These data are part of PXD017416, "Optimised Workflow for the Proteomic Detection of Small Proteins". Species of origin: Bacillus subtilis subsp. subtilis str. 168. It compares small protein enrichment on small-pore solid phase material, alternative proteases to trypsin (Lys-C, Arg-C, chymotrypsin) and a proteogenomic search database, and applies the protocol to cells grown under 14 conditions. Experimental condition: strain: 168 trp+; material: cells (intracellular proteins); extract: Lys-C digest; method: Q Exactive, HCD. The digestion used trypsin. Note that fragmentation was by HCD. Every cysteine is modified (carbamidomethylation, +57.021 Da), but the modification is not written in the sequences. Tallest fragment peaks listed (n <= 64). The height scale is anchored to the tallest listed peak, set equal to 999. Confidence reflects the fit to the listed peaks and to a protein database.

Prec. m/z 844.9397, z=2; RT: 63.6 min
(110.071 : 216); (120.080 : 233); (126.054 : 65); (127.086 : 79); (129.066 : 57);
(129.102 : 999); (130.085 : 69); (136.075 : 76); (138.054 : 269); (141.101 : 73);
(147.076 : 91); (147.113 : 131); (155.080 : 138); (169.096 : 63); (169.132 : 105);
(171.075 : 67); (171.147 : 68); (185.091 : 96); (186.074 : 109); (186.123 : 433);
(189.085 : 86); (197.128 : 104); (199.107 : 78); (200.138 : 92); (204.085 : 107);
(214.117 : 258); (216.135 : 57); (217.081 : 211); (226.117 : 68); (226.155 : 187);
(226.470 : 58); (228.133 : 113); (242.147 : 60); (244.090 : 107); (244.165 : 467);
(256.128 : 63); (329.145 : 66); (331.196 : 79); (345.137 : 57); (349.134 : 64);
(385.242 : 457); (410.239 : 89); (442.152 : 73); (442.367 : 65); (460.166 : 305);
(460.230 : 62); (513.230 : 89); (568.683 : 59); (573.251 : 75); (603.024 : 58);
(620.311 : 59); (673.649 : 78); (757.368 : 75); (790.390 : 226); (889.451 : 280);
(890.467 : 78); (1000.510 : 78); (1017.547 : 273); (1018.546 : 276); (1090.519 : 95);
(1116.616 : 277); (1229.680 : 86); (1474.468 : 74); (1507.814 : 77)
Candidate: SEDQIVKVTGDVSSPK
Estimated confidence: confident, 98%
Other candidates: none close
PTMs: none | Calculated monoisotopic mass: 1687.8628 Da | Error: +1.2 ppm | Intensity explained: 44% | Source protein: Arginine biosynthesis bifunctional protein ArgJ (argJ, P36843) | Position in protein: 5-20 | Protein's organism: Bacillus subtilis | Observed mass: 1687.865 Da | Cleavage: one end was not made by the enzyme | Order taken from the database: S1-E2, D3-Q4, T9-S13
Peak annotations:
129.102 y_1-H2O
130.085 y_1-NH3
147.113 y_1
189.085 a_2
217.081 b_2
226.155 y_2-H2O
244.165 y_2
331.196 y_3
442.152 b_4-H2O
460.166 b_4
573.251 b_5
790.390 y_8
889.451 y_9
1017.547 y_10
1018.546 y_10 M+1
1116.616 y_11